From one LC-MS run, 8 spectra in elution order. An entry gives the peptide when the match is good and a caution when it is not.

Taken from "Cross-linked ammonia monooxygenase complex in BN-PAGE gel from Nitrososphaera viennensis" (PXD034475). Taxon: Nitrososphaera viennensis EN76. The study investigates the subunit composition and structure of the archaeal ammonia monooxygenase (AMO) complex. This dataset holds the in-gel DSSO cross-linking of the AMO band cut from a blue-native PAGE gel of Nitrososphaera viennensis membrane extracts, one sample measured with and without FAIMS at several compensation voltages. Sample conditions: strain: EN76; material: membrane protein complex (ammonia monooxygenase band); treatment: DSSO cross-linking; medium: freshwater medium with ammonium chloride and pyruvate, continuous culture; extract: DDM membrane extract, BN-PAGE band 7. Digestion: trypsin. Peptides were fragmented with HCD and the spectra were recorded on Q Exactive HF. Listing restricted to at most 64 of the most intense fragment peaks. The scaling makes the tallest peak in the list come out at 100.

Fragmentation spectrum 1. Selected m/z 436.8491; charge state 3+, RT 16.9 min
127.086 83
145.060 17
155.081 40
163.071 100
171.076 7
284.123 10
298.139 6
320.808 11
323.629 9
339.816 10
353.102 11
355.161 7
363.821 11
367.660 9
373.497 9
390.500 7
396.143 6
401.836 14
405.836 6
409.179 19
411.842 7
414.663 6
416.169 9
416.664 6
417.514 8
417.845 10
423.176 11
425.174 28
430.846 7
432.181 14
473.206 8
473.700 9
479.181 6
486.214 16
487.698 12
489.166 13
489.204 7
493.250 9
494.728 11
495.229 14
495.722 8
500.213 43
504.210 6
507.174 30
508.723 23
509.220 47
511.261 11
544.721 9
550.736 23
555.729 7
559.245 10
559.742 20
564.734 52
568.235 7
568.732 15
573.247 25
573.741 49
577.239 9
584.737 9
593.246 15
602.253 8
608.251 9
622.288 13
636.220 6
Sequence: GPEAQEGRPAESG with an aluminium ion in place of three protons (+23.958 Da) (unlocalised)
Estimated confidence: probable, 90%
Fragment ions: 127.086 a2; 145.060 y2-H2O; 155.081 b2; 163.071 y2; 284.123 b3; 298.139 internal-PEA; 353.102 internal-AQE[+23.9581]; 355.161 b4; 416.169 b8-H2O(2+); 416.664 b8-NH3(2+); 417.845 y12(3+); 425.174 b8(2+); 430.846 prec-H2O(3+); 473.700 b9(2+); 500.213 b10-H2O(2+); 504.210 y10-H2O(2+); 509.220 b10(2+); 564.734 b11-H2O(2+); 568.732 y11-H2O(2+); 573.741 b11(2+); 608.251 b12-H2O(2+); 636.220 b6

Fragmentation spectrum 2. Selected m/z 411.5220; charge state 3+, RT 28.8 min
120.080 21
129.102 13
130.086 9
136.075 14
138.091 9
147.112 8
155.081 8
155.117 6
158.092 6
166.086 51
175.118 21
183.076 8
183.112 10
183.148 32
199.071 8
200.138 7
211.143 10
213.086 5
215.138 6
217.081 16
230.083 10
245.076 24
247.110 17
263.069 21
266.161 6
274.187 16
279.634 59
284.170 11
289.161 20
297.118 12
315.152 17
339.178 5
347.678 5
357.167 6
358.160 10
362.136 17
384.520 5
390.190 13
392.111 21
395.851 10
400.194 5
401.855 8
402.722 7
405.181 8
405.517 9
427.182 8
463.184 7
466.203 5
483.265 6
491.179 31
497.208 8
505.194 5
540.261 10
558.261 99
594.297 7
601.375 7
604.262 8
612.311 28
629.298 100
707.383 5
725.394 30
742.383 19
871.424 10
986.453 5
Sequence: VM[+15.9949]DELAGTE[-18.0106]NR
Estimated confidence: uncertain, 50%
Other possibilities: VM[+15.9949]DELAGT[-18.0106]ENR [uncertain, 40%]
Fragment ions (first sequence): 158.092 y1-NH3; 175.118 y1; 183.112 b2-CH4SO; 213.086 internal-TE[-18.0106]; 217.081 internal-DE-CO; 245.076 internal-DE; 247.110 b2; 263.069 internal-M[+15.9949]D; 279.634 y5(2+); 289.161 y2; 315.152 y6(2+); 358.160 internal-DEL; 362.136 b3; 390.190 prec-CH4SO(3+); 392.111 internal-M[+15.9949]DE; 400.194 y3; 405.517 prec-H2O(3+); 427.182 b4-CH4SO; 463.184 a4; 491.179 b4; 505.194 internal-M[+15.9949]DEL; 540.261 b5-CH4SO; 558.261 y5; 604.262 b5; 629.298 y6; 742.383 y7; 871.424 y8; 986.453 y9

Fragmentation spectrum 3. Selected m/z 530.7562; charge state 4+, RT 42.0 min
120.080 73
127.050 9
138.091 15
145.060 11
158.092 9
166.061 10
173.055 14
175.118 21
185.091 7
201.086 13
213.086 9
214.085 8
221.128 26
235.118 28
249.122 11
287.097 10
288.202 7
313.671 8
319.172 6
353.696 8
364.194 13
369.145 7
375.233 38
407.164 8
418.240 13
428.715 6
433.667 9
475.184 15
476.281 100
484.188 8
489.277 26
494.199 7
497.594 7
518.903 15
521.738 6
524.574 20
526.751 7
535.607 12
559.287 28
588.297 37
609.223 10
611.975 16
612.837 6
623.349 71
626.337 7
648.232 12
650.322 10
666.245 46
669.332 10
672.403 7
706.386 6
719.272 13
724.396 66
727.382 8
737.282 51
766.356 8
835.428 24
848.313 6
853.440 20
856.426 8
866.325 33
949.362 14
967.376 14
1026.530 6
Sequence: N[+0.9840]GNASAGGHEVVAVETHAVSGR
Estimated confidence: probable, 90%
Fragment ions: 145.060 a2; 158.092 y1-NH3; 173.055 b2; 175.118 y1; 287.097 b3; 313.671 y6(2+); 319.172 y3; 364.194 y7(2+); 418.240 y4; 428.715 y8(2+); 489.277 y5; 497.594 y14(3+); 535.607 y16(3+); 559.287 y17(3+); 588.297 y18(3+); 611.975 y19(3+); 612.837 y12(2+); 626.337 y6; 727.382 y7; 856.426 y8; 1026.530 y10

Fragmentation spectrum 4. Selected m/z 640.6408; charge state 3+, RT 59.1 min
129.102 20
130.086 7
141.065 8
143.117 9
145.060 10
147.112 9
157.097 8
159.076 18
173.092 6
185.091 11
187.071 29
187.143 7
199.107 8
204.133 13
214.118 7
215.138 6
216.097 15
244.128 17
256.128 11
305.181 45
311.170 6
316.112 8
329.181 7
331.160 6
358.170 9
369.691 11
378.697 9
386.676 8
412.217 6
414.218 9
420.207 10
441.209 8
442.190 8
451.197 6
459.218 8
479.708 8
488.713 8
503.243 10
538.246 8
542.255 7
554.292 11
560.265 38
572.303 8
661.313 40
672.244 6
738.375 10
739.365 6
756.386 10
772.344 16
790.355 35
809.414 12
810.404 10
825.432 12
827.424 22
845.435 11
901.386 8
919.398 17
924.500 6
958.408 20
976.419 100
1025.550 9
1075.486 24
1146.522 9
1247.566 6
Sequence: SGVNTLTTAVGEETGTN[-17.0265]TGK
Estimated confidence: favoured, 75%
Fragment ions: 129.102 y1-H2O; 130.086 y1-NH3; 141.065 internal-TG-H2O; 145.060 b2; 147.112 y1; 157.097 internal-GV; 159.076 internal-TG; 173.092 internal-TA; 187.071 internal-GE; 187.143 internal-TL-CO; 204.133 y2; 214.118 internal-VN; 215.138 internal-TL; 216.097 internal-NT; 244.128 b3; 305.181 y3; 311.170 internal-NTL-H2O; 316.112 internal-GEE; 329.181 internal-NTL; 331.160 y7(2+); 358.170 b4; 386.676 y8-H2O(2+); 441.209 b5-H2O; 442.190 b5-NH3; 451.197 y9-H2O(2+); 459.218 b5; 479.708 y10-H2O(2+); 488.713 y10(2+); 503.243 y5; 538.246 y11(2+); 542.255 y6-H2O; 554.292 b6-H2O; 560.265 y6; 572.303 b6; 661.313 y7; 756.386 b8-H2O; 772.344 y8-H2O; 790.355 y8; 827.424 b9-H2O; 845.435 b9; 901.386 y9-H2O; 919.398 y9; 958.408 y10-H2O; 976.419 y10; 1075.486 y11; 1146.522 y12; 1247.566 y13

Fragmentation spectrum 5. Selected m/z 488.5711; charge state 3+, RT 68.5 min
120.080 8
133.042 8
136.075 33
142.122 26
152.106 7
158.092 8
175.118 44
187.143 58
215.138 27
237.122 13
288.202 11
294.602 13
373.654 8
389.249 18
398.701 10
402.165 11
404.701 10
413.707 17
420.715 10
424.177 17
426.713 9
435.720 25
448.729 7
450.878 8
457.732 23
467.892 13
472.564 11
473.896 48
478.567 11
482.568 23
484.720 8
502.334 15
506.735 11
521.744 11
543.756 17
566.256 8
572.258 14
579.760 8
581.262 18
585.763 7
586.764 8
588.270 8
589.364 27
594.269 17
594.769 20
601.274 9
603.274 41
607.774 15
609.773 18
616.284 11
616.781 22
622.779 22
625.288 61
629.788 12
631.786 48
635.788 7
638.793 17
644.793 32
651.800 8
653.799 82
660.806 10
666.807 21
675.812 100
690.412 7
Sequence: ITYGDVSTSITLR and a calcium ion in place of two protons (+37.947 Da), position not fixed by the fragments
Estimated confidence: probable, 90%
Fragment ions: 136.075 imm(Y); 158.092 y1-NH3; 175.118 y1; 187.143 a2; 215.138 b2; 288.202 y2; 389.249 y3; 450.878 y12(3+); 482.568 prec-H2O(3+); 502.334 y4; 506.735 y9-NH3(2+); 543.756 y10(2+); 589.364 y5; 616.284 y11-H2O(2+); 616.781 y11-NH3(2+); 625.288 y11(2+); 666.807 y12-H2O(2+); 675.812 y12(2+); 690.412 y6

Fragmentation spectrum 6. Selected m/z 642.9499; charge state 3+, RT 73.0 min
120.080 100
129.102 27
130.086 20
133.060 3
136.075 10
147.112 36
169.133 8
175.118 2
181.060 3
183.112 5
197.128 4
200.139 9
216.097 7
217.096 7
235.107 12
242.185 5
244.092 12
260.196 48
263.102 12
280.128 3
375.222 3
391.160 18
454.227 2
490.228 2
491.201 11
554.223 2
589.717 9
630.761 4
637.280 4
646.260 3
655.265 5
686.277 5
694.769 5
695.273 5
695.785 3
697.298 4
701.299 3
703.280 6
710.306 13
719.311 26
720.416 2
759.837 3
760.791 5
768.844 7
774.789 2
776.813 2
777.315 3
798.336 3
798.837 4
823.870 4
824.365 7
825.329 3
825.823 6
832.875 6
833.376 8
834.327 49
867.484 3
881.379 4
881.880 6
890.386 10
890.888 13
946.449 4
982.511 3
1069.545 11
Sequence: FDQVPVAADGSYTYDLK and a calcium ion in place of two protons (+37.947 Da), position not fixed by the fragments
Estimated confidence: probable, 90%
Fragment ions: 120.080 imm(F); 129.102 y1-H2O; 130.086 y1-NH3; 136.075 imm(Y); 147.112 y1; 169.133 internal-VP-CO; 197.128 internal-VP; 216.097 internal-DQ-CO; 235.107 a2; 242.185 y2-H2O; 244.092 internal-DQ; 260.196 y2; 263.102 b2; 375.222 y3; 391.160 b3; 490.228 b4; 637.280 prec-NH3(3+); 710.306 y13-H2O(2+); 719.311 y13(2+); 759.837 y14-H2O(2+); 768.844 y14(2+); 823.870 y15-H2O(2+); 824.365 y15-NH3(2+); 832.875 y15(2+); 833.376 y15(2+) isotope; 881.379 y16-H2O(2+); 881.880 y16-NH3(2+); 890.386 y16(2+); 890.888 y16(2+) isotope; 946.449 y8

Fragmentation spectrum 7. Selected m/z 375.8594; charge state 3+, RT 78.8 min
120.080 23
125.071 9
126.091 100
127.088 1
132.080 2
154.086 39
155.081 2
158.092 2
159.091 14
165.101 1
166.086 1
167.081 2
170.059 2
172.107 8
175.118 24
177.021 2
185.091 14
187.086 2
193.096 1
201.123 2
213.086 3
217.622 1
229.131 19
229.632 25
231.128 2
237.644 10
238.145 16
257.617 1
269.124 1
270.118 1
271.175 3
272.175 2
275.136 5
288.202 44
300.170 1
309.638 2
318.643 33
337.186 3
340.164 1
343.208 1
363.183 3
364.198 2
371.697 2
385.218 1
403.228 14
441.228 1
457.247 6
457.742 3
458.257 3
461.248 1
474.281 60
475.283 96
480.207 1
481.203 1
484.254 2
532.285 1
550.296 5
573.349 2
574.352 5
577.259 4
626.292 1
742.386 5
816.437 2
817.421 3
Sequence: unidentified

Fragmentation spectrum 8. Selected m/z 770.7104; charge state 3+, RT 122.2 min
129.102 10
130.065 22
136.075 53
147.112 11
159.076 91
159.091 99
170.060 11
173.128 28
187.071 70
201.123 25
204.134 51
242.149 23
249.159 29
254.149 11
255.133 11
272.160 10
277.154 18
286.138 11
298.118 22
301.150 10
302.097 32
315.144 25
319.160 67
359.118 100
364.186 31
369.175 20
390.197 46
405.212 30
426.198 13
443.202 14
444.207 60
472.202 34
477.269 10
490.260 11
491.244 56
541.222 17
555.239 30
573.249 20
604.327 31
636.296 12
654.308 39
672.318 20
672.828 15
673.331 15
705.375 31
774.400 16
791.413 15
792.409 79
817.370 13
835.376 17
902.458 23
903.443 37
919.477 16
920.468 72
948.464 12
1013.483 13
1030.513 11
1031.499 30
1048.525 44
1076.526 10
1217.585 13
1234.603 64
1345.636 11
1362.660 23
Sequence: DADGITVYLQWQQSTLTAN[+0.9840]GK
Estimated confidence: secure, 99%
Fragment ions: 129.102 y1-H2O; 136.075 imm(Y); 147.112 y1; 159.076 a2; 159.091 imm(W); 173.128 internal-TV-CO; 187.071 b2; 201.123 internal-TV; 204.134 y2; 242.149 internal-LQ; 249.159 internal-YL-CO; 254.149 internal-GIT-H2O; 272.160 internal-GIT; 277.154 internal-YL; 286.138 internal-DGI; 301.150 y3-H2O; 302.097 b3; 315.144 internal-QW; 319.160 y3; 359.118 b4; 364.186 internal-TVY; 390.197 y4; 405.212 internal-YLQ; 443.202 internal-QWQ; 444.207 a5; 472.202 b5; 477.269 internal-ITVY; 491.244 y5; 555.239 b6-H2O; 573.249 b6; 604.327 y6; 654.308 b7-H2O; 672.318 b7; 672.828 y12-H2O(2+); 673.331 y12-H2O(2+) isotope; 705.375 y7; 774.400 y8-H2O; 792.409 y8; 817.370 b8-H2O; 835.376 b8; 902.458 y9-H2O; 903.443 y9-NH3; 920.468 y9; 948.464 b9; 1030.513 y10-H2O; 1031.499 y10-NH3; 1048.525 y10; 1076.526 b10; 1217.585 y11-NH3; 1234.603 y11; 1345.636 y12-NH3; 1362.660 y12